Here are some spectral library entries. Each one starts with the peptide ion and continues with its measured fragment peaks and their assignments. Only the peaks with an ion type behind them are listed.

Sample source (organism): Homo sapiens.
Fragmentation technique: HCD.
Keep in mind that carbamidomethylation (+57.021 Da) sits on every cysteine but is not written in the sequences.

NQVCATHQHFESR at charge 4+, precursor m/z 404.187
120.081	39	F immonium
133.043	35	C(cam) immonium
175.119	17	y1+
204.081	21	int(CA-CO)
226.083	27	b2-NH3+
232.076	7	int(CA)
239.114	16	int(TH)
243.109	8	b2+
262.151	55	y2+
269.634	14	y4++
314.151	13	y7+++
333.125	5	int(CAT)
347.835	22	y8+++
371.512	21	y9+++
391.197	40	y3+
393.189	15	y6-H2O++
393.684	18	y6-NH3++
402.194	7	y6++
424.856	100	y10+++
457.879	14	y11+++
461.207	6	b8-H2O++
470.723	48	y7++
502.208	12	b4+
521.246	40	y8++
538.262	46	y4+
556.765	36	y9++
628.268	18	y10-NH3++
636.780	67	y10++
675.322	36	y5+
803.379	30	y6+
Confidence: 0.99

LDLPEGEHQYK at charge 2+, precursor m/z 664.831
129.103	6	y1-H2O+
130.087	2	y1-NH3+
147.113	5	y1+
199.108	6	int(PE-CO)
201.124	12	a2+
227.103	6	int(PE)
229.119	34	b2+
266.126	2	int(HQ)
310.177	6	y2+
342.204	7	b3+
381.182	1	y6++
420.225	2	y3-H2O+
436.701	2	y7-H2O++
438.237	5	y3+
452.191	2	int(GEHQ)
485.224	7	y8-H2O++
494.232	100	y8++
550.226	2	int(PEGEH)
550.774	25	y9++
575.292	9	y4+
608.290	3	y10++
655.821	2	precursor-H2O++
678.289	7	int(PEGEHQ)
761.360	22	y6+
872.387	4	y7-H2O+
873.405	3	b8-H2O+
890.406	10	y7+
969.444	5	y8-H2O+
987.457	88	y8+
1100.536	6	y9+
1215.582	2	y10+
Confidence: 0.99

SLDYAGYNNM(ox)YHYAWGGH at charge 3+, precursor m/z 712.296
110.072	21	H immonium
136.076	30	Y immonium
156.077	36	y1+
173.129	100	a2+
193.097	2	int(GY-CO)
195.088	2	y2-H2O+
201.124	32	b2+
207.112	3	int(YA-CO)
213.099	11	y2+
221.092	2	int(GY)
229.118	3	int(LD)
235.109	4	int(YA)
251.103	25	int(DY-CO)
270.120	21	y3+
278.115	2	int(YN)
279.098	14	int(DY)
292.130	2	int(YAG)
316.150	38	b3+
350.135	2	int(DYA)
407.153	2	int(DYAG)
456.198	19	y4+
479.214	2	b4+
527.235	13	y5+
532.245	2	b5-H2O+
550.256	2	b5+
626.261	2	y10++
683.276	8	y11++
690.296	13	y6+
761.320	8	y13-CH4SO++
761.822	10	y13-CH4SO++ iso1
784.805	3	y13-NH3++
793.317	14	y13++
793.819	18	y13++ iso1
796.841	11	y14-CH4SO++
827.361	12	y7+
828.839	6	y14++
910.366	3	y15++
990.422	8	y8+
Confidence: 0.99

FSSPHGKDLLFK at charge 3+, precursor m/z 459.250
110.071	21	H immonium
120.081	100	F immonium
129.102	19	y1-H2O+
130.086	9	y1-NH3+
147.112	13	y1+
207.111	9	a2+
217.098	2	b2-H2O+
276.171	2	y2-H2O+
277.153	1	y2-NH3+
294.181	8	y2+
479.278	11	y8++
518.801	4	y9-H2O++
520.354	2	y4+
527.804	10	y9++
571.322	3	y10++
605.828	2	y11-H2O++
614.838	9	y11++
820.491	6	y7+
957.544	3	y8+
Confidence: 0.99